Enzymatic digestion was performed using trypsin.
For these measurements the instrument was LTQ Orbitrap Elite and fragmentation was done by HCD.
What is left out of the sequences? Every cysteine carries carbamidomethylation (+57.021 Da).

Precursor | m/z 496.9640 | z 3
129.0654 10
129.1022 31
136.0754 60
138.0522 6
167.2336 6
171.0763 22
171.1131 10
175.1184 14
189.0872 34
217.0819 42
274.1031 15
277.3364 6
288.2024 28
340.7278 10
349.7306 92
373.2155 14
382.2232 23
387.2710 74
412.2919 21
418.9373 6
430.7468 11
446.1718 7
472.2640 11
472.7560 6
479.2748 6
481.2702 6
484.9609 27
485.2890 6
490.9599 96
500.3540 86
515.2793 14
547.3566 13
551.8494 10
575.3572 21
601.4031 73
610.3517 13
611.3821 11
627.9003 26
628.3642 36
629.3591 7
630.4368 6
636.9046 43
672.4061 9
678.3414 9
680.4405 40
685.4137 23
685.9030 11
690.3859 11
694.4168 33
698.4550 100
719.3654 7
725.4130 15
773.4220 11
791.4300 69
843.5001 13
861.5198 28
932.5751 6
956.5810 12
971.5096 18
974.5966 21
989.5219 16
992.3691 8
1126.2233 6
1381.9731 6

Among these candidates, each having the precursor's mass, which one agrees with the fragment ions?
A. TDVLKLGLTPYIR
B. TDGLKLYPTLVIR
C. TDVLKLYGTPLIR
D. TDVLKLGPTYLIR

Result: B, TDGLKLYPTLVIR. Matched b and y ions: 5 for A, 18 for B, 5 for C and 5 for D.

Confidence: 99%
Fragment assignments: [(136.0754, "imm. Y"), (171.1131, "int. GL"), (175.1184, "y1"), (189.0872, "a2"), (217.0819, "b2"), (274.1031, "b3"), (288.2024, "y2"), (340.7278, "y6-18^2+"), (349.7306, "y6^2+"), (387.2710, "y3"), (412.2919, "int. GLKL"), (490.9599, "parent-18^3+"), (500.3540, "y4"), (515.2793, "b5"), (551.8494, "y9^2+"), (601.4031, "y5"), (610.3517, "b6-18"), (627.9003, "y11-18^2+"), (628.3642, "b6"), (636.9046, "y11^2+"), (680.4405, "y6-18"), (685.4137, "y12-18^2+"), (685.9030, "y12-17^2+"), (694.4168, "y12^2+"), (698.4550, "y6"), (773.4220, "b7-18"), (791.4300, "b7"), (843.5001, "y7-18"), (861.5198, "y7"), (956.5810, "y8-18"), (971.5096, "b9-18"), (974.5966, "y8"), (989.5219, "b9")]